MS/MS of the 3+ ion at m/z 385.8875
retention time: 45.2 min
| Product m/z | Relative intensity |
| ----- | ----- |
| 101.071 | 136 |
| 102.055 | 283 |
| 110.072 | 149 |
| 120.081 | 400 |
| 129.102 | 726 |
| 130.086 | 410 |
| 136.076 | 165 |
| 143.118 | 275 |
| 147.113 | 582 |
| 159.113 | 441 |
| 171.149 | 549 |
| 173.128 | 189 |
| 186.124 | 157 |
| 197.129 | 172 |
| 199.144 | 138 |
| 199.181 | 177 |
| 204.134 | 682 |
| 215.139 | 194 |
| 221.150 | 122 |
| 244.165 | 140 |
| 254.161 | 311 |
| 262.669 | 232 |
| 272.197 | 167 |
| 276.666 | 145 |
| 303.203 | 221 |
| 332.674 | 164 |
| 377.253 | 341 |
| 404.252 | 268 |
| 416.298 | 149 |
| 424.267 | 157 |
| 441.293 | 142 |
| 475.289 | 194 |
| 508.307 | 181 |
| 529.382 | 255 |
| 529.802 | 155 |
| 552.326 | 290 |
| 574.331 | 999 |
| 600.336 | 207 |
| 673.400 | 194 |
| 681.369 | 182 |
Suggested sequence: PRLGQEATVGK 0.99
Precursor error: -0.1 ppm; Protein: ATP-citrate synthase (ACLY, P53396); Organism: Homo sapiens; Residues whose order the peaks leave open: L3-G4
Peaks accounted for: {"129.102": "y1-H2O", "204.134": "y2", "147.113": "y1", "130.086": "y1-NH3", "254.161": "b2", "552.326": "b5", "102.055": "imm(E)", "404.252": "y4", "303.203": "y3", "475.289": "y5", "681.369": "b6", "332.674": "b6-NH3^2+", "186.124": "y2-H2O", "424.267": "b4", "529.802": "y10^2+", "276.666": "b5^2+", "101.071": "imm(Q)"}

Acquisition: organism=Homo sapiens. The sample: method: Q Exactive, LC-MS/MS. The digesting enzyme was trypsin. Fragmented using HCD.